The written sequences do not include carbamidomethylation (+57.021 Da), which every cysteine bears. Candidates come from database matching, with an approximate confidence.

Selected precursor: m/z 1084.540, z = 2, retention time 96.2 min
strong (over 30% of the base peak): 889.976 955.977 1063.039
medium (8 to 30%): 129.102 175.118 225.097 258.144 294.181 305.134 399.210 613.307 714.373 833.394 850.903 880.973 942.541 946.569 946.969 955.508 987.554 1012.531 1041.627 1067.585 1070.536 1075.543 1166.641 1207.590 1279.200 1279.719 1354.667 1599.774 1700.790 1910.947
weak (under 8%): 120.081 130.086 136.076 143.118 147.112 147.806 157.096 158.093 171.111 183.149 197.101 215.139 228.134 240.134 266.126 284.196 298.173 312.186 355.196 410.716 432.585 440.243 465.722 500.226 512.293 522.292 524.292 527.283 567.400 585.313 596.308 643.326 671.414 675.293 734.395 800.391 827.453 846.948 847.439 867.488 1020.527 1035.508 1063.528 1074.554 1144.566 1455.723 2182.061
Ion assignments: 175.118 (y1+), 399.210 (y3+), 512.293 (y4+), 643.326 (y5+), 714.373 (y6+), 827.453 (y7+), 955.508 (y8+), 1070.536 (y9+), 1207.590 (y10+), 1354.667 (y11+), 1455.723 (y12+), 1599.774 (y14+), 800.391 (y14++), 1700.790 (y15+), 850.903 (y15++), 1910.947 (y17+), 955.977 (y17++), 1012.531 (y18++), 258.144 (b2+), 355.196 (b3+), 158.093 (y1-NH3+), 946.969 (y17-H2O++), 240.134 (b2-H2O+), 1075.543 (p-H2O++), 197.101 (internal SH-CO), 215.139 (internal LT), 225.097 (internal SH), 120.081 (imm. F)
Likeliest peptide: (carb)-TLPLTGSTFHDQIAMLSHR
Chance of being right: 90%
Bonds covered: 16 of 18 | Species: Homo sapiens | Observed mass: 2167.065 Da

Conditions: Organism of origin: Homo sapiens. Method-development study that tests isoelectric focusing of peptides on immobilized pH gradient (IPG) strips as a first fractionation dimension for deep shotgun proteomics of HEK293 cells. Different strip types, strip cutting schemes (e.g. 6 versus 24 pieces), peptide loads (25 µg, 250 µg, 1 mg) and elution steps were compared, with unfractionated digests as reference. Conditions of this sample: run type: fraction series; strain: HEK293; material: cells; dose: 1 mg peptide; fraction: 04. The peptides come from proteins digested with trypsin. Fragment ions were generated by HCD.